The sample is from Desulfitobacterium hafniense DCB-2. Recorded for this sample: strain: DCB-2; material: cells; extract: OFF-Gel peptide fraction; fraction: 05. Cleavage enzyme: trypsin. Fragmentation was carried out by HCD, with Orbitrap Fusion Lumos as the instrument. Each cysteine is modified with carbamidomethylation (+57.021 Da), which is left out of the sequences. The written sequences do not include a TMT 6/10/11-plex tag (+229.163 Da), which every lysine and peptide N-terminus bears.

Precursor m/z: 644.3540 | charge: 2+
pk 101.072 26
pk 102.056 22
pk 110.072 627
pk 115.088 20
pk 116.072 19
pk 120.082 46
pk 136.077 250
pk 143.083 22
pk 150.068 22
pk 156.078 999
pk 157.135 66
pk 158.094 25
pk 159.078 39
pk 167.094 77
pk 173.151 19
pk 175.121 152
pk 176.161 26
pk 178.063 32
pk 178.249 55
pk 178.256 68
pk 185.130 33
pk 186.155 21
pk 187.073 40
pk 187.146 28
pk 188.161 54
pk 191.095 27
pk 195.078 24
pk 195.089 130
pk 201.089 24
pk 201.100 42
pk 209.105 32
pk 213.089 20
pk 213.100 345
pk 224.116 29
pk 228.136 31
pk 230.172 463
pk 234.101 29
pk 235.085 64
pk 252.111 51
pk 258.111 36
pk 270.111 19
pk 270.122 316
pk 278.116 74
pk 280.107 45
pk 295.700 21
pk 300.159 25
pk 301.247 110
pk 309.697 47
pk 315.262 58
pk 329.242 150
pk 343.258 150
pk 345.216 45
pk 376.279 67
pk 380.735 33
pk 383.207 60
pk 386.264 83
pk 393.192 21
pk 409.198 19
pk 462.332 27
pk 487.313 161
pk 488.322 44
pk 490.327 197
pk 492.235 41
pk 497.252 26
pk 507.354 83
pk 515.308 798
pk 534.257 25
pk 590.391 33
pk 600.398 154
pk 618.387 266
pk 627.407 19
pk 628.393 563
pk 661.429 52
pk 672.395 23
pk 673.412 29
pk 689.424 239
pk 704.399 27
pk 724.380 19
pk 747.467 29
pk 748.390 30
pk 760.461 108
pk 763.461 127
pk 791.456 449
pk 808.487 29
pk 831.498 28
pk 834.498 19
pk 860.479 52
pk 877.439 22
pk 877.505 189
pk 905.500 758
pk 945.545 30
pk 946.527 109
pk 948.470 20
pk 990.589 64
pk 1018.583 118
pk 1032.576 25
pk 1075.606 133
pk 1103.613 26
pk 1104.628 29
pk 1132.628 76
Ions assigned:
| m/z | ion |
|---|---|
| 102.056 | imm(E) |
| 110.072 | imm(H) |
| 136.077 | imm(Y) |
| 156.078 | y1 |
| 159.078 | internal-GE-CO |
| 187.073 | internal-GE |
| 195.089 | y2-H2O |
| 213.100 | y2 |
| 228.136 | internal-NI |
| 230.172 | cleaved tag |
| 252.111 | y3-H2O |
| 270.122 | y3 |
| 278.116 | internal-YN |
| 300.159 | internal-GEI |
| 301.247 | a1 |
| 329.242 | b1 |
| 383.207 | y4 |
| 386.264 | b2 |
| 487.313 | a3 |
| 497.252 | y5 |
| 515.308 | b3 |
| 600.398 | a4 |
| 628.393 | b4 |
| 763.461 | a5 |
| 791.456 | b5 |
| 877.505 | a6 |
| 905.500 | b6 |
| 990.589 | a7 |
| 1018.583 | b7 |
| 1075.606 | b8 |
| 1104.628 | a9 |
| 1132.628 | b9 |
Top candidate: VGEIYNIGGH, 99%
Modified residues: only the fixed ones
Chemical formula: C55[13C]4H91N14[15N]O17
Calculated mass: 1286.6822 Da
Share of listed intensity explained: 69%
Backbone bonds with an ion: 9 of 9
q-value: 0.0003
Cleavage: one end was not made by the enzyme